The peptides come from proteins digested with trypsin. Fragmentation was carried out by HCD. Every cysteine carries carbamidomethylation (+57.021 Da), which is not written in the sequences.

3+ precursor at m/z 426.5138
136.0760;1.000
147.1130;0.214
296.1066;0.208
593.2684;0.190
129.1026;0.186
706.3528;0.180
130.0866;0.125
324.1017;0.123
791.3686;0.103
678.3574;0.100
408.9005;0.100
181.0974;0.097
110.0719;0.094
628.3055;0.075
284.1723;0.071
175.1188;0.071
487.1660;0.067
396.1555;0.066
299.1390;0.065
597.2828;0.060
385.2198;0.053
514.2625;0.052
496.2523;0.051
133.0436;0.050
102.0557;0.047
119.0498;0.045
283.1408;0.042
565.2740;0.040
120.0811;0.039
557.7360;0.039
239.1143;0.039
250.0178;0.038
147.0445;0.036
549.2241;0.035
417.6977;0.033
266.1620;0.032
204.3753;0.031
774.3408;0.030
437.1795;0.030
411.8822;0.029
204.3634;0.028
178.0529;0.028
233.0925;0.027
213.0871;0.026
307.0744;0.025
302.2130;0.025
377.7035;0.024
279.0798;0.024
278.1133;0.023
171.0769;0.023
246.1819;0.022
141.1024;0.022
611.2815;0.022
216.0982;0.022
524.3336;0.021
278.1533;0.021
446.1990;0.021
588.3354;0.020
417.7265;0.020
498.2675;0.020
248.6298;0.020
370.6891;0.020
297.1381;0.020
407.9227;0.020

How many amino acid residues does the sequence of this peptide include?
9 amino acid residues.

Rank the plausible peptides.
{"YCYYNETHK": 0.99}

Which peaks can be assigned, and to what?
[(136.0760, "Imm-Y"), (147.1130, "y1+"), (296.1066, "a2+"), (129.1026, "y1-H2O+"), (130.0866, "y1-NH3+"), (324.1017, "b2+"), (791.3686, "y6+"), (110.0719, "Imm-H"), (628.3055, "y5+"), (284.1723, "y2+"), (487.1660, "b3+"), (385.2198, "y3+"), (514.2625, "y4+"), (496.2523, "y4-H2O+"), (133.0436, "Imm-C(cam)"), (102.0557, "Imm-E"), (557.7360, "y8++"), (239.1143, "internal TH"), (549.2241, "y8-NH3++"), (266.1620, "y2-H2O+"), (774.3408, "y6-NH3+"), (278.1133, "internal YN"), (611.2815, "y5-NH3+"), (248.6298, "y4-H2O++")]

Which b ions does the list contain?
b2 and b3.